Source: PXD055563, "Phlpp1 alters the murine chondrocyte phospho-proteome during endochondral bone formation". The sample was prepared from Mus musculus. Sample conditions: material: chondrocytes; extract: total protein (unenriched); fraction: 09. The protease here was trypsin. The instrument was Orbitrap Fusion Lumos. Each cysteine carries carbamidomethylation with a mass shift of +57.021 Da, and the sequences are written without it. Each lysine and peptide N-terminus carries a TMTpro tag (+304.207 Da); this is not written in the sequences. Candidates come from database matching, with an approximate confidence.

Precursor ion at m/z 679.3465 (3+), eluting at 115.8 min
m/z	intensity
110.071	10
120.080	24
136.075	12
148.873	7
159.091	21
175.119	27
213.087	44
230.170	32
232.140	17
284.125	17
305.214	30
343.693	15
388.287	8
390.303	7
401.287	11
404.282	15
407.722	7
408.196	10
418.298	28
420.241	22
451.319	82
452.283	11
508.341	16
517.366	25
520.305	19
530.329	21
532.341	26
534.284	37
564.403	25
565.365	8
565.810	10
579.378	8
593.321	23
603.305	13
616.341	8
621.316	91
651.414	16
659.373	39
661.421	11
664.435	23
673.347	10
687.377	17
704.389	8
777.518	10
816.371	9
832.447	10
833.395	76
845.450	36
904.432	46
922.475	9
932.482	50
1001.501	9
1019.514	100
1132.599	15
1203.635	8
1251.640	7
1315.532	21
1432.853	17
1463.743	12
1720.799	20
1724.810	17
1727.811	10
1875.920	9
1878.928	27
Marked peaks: 175.119: y1 +R, 401.287: y3 +LL, 530.329: y4 +E, 659.373: y5 +E, 845.450: y6 +W, 932.482: y7 +S, 1019.514: y8 +S, 1132.599: y9 +L, 1203.635: y10 +A, 420.241: b1 +D, 534.284: b2 +N, 621.316: b3 +S, 833.395: b5 +PD, 904.432: b6 +A, 1001.501: y8-H2O, 603.305: b3-H2O, 816.371: b5-NH3, 593.321: a3, 673.347: precursor-H2O(3+), 213.087: internal PD, 284.125: internal PDA, 159.091: imm(W), 305.214: tag ion
Match: DNSPDALSSWEELLR
Match confidence: 0.99
Also possible: none found
Formula: C82[13C]7H139N21[15N]2O31
Calculated monoisotopic mass: 2035.0183 Da
Mass error: -0.3 ppm
Intensity explained: 53%
From protein: Pre-B-cell leukemia transcription factor-interacting protein 1 (Pbxip1, Q3TVI8)
Position in protein: 561-575
Stretches of unproven order: P4-D5